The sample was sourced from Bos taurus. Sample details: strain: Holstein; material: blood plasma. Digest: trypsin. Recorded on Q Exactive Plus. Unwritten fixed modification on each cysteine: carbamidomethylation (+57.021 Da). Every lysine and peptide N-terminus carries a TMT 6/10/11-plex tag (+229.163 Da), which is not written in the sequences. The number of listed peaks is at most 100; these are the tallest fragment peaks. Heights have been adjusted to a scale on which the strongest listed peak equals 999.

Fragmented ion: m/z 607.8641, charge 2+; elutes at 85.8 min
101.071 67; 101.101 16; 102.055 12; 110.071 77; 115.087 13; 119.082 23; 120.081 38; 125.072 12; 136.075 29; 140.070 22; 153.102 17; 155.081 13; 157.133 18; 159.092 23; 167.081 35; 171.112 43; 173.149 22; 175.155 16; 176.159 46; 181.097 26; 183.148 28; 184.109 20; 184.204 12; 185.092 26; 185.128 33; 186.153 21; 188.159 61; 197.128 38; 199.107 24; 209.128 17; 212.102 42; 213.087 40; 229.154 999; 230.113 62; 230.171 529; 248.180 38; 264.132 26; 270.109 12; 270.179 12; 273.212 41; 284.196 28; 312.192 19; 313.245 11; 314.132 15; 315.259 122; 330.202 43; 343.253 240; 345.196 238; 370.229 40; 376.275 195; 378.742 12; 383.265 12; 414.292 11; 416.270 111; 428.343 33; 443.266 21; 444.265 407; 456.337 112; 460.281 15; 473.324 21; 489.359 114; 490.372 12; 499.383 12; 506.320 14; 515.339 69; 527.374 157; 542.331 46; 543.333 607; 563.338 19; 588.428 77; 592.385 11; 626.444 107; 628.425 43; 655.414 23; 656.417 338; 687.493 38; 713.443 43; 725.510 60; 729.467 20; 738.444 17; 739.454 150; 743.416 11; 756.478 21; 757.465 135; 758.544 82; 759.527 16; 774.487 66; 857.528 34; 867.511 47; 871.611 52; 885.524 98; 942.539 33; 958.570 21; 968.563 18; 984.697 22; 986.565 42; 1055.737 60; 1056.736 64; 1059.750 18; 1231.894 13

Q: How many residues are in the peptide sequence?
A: Peptide length = 9 residues.

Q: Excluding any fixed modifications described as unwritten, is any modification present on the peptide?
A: Modifications to report: none.

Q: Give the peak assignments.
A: imm Q at 101.071, int TP-CO at 171.112, int TP-H2O at 181.097, int TP at 199.107, int TQ-H2O at 212.102, y(2) at 229.154, int TQ at 230.113, tag ion at 230.171, y(3)-H2O at 312.192, y(3) at 330.202, b(1) at 345.196, a(2) at 416.270, b(2) at 444.265, a(3) at 515.339, b(3) at 543.333, a(4) at 628.425, b(4) at 656.417, a(5) at 729.467, b(5)-H2O at 739.454, b(5) at 757.465, a(6) at 857.528, b(6)-H2O at 867.511, b(6) at 885.524, a(7) at 958.570, b(7)-H2O at 968.563, b(7) at 986.565

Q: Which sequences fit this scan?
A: DVVLTQTPL
Confidence: confident, 99%

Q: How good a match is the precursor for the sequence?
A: Calculated m/z: 607.8633; error: +1.3 ppm.

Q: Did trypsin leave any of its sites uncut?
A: The peptide contains none.

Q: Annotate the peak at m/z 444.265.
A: That peak, m/z 444.265, is b(2): the first 2 residues (DV), charge 1+.

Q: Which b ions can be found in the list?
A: b1, b2, b3, b4, b5, b6 and b7.